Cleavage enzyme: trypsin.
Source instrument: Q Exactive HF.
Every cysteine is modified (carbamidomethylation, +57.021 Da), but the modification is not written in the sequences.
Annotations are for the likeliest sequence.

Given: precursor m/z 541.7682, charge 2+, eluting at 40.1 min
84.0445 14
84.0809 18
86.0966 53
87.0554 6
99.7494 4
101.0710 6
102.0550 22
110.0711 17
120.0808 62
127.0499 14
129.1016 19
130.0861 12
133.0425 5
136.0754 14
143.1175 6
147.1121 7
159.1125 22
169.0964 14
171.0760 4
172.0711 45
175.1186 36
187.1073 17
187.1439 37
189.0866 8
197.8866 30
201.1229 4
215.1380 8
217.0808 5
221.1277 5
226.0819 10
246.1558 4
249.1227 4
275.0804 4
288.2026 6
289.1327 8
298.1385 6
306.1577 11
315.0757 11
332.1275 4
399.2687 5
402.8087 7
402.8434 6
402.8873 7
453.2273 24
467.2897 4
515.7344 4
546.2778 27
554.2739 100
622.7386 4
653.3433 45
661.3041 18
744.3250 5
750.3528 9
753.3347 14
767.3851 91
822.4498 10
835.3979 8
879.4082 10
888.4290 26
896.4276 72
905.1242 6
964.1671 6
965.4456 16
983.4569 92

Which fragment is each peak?
554.27	y4+
983.46	y8+
767.39	y6+
896.43	y7+
120.08	F immonium
653.34	y5+
175.12	y1+
453.23	y3+
159.11	a2+
102.06	E immonium
187.11	b2+
965.45	y8-H2O+
84.04	E-H2O immonium
169.10	b2-H2O+
306.16	y2+
879.41	y7-NH3+
750.35	y6-NH3+
189.09	int. SE-CO
289.13	y2-NH3+
87.06	N immonium
298.14	b3-H2O+
221.13	int. TF-CO
217.08	int. SE
249.12	int. TF
201.12	int. VT

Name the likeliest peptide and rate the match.
VSENVTFMR
Confidence: secure

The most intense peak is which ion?
The annotation at m/z 554.2739 is y4+, which stands for the last 4 residues (TFMR), charge 1+.